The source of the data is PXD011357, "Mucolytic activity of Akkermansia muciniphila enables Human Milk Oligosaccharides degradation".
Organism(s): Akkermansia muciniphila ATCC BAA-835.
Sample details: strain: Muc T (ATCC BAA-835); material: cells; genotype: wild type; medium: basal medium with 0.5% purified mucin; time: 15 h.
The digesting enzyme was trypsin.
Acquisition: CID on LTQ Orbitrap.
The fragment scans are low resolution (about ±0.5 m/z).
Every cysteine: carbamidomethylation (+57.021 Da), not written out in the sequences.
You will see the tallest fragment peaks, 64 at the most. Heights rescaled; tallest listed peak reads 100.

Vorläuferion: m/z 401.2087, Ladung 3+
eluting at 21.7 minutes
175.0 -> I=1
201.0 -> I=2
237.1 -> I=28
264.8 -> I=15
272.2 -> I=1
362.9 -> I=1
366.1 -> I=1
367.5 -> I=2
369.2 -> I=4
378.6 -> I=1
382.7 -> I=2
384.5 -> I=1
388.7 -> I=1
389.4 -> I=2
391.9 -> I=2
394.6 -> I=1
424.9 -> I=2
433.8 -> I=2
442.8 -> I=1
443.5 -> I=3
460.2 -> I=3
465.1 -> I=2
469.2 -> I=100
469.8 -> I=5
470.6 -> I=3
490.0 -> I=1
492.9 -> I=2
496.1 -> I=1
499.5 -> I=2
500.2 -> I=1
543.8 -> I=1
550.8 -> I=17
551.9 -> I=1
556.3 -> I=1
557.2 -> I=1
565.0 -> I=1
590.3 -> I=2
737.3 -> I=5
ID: TYAEFSDKLK (99%)
Modifications: none | Calculated monoisotopic mass: 1200.6027 Da | Cleavages seen: 3 of 9 | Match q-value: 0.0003 | From protein: Capsular exopolysaccharide family (Amuc_1413, B2UKW3)
What each peak is: 237.1 a_2; 264.8 b_2; 369.2 y_6^2; 424.9 y_7-H2O^2; 460.2 y_8-H2O^2; 469.2 y_8^2; 550.8 y_9^2; 737.3 y_6